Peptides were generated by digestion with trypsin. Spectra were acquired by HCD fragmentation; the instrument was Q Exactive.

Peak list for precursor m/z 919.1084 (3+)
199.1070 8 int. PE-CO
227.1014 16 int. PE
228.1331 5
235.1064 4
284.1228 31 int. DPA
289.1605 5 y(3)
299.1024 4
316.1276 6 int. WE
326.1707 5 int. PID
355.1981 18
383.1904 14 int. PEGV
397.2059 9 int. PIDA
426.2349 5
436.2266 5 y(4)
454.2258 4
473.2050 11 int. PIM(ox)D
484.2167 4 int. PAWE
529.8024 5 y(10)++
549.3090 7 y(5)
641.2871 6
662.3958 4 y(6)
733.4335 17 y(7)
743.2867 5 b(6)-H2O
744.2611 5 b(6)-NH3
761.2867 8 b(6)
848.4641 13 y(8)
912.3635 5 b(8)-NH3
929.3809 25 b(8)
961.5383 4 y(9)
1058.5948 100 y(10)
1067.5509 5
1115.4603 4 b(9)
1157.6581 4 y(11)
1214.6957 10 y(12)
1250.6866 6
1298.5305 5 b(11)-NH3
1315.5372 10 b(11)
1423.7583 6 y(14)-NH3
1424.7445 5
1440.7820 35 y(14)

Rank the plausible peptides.
1. QC(cam)PIM(ox)DPAWEAPEGVPIDAIIFGGR, probability 0.99

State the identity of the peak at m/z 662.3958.
It is y(6) at m/z 662.3958: the last 6 residues (IIFGGR), charge 1+.

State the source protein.
Phosphoenolpyruvate carboxykinase [GTP], mitochondrial (Pck2, Q8BH04), residues 430 to 454.

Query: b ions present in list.
b6, b8, b9 and b11.

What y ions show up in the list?
y3, y4, y5, y6, y7, y8, y9, y10, y11, y12 and y14.